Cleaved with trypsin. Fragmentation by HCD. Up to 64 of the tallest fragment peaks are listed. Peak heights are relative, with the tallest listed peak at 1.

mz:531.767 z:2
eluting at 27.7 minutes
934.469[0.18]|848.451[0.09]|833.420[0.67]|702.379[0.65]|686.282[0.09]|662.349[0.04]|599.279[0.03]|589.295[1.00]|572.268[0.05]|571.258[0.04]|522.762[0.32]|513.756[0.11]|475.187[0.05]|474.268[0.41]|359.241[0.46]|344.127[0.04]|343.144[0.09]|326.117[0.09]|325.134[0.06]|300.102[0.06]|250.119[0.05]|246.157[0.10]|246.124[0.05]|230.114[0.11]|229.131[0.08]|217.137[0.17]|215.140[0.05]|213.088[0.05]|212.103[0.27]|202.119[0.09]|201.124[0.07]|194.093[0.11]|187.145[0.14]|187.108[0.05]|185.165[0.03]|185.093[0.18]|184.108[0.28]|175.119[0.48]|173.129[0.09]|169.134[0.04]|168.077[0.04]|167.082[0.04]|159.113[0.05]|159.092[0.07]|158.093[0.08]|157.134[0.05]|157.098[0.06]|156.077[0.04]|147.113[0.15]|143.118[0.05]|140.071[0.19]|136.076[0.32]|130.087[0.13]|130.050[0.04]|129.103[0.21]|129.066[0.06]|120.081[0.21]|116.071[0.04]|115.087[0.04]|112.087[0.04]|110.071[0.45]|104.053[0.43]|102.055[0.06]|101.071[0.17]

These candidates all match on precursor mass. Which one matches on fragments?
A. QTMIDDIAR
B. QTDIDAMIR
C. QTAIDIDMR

A, that is, QTMIDDIAR.

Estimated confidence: 99%
Interpreted peaks: a1 = 101.071, imm. M = 104.053, imm. R-NH3 = 112.087, y1-NH3 = 158.093, y1 = 175.119, a2 = 202.119, b2-H2O = 212.103, b2-NH3 = 213.088, y2-NH3 = 229.131, b2 = 230.114, y2 = 246.157, b3-H2O = 343.144, b3-NH3 = 344.127, y3 = 359.241, y4 = 474.268, MIDD internal = 475.187, prec-H2O²⁺ = 522.762, b5-H2O = 571.258, y5-NH3 = 572.268, y5 = 589.295, b6-H2O = 686.282, y6 = 702.379, y7 = 833.420, y8 = 934.469